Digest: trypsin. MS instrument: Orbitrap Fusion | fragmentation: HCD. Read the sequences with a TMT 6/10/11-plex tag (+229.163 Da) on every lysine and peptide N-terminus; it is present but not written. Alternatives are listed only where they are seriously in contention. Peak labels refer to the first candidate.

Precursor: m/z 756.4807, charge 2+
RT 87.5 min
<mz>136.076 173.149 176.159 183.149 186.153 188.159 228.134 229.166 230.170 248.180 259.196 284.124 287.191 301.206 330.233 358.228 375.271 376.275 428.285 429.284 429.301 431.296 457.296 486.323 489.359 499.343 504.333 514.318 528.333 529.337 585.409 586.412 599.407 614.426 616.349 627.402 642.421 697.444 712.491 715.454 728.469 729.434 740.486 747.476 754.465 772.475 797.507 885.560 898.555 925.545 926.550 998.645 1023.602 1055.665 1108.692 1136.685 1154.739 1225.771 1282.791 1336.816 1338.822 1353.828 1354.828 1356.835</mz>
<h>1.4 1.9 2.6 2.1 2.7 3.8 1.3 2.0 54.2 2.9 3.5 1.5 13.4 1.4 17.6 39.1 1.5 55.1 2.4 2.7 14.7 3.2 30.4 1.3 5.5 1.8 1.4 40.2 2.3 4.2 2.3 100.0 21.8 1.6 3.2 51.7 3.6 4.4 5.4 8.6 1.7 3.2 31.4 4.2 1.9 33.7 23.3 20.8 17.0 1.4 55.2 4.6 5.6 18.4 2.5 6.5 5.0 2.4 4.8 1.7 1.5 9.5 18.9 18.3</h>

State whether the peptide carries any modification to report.
No modifications to list.

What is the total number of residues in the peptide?
Number of residues: 11.

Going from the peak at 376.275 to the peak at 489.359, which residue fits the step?
They sit 113.084 apart, and that matches leucine or isoleucine (L/I) (residue mass 113.084).

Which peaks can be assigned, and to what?
228.134 -> AVG internal, 230.170 -> tag ion, 259.196 -> a1, 284.124 -> GEP internal, 287.191 -> b1, 330.233 -> a2, 358.228 -> b2, 376.275 -> y1, 429.301 -> a3, 457.296 -> b3, 486.323 -> a4, 489.359 -> y2, 514.318 -> b4, 528.333 -> y8++, 586.412 -> y3, 599.407 -> a5, 627.402 -> b5, 697.444 -> y4-H2O, 712.491 -> a6, 715.454 -> y4, 740.486 -> b6, 747.476 -> prec-H2O++, 754.465 -> y5-H2O, 772.475 -> y5, 797.507 -> b7, 885.560 -> y6, 898.555 -> a8, 926.550 -> b8, 998.645 -> y7, 1023.602 -> b9, 1055.665 -> y8, 1108.692 -> a10, 1136.685 -> b10, 1154.739 -> y9, 1225.771 -> y10

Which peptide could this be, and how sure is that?
1. GAVGLLGEPIK [near certain]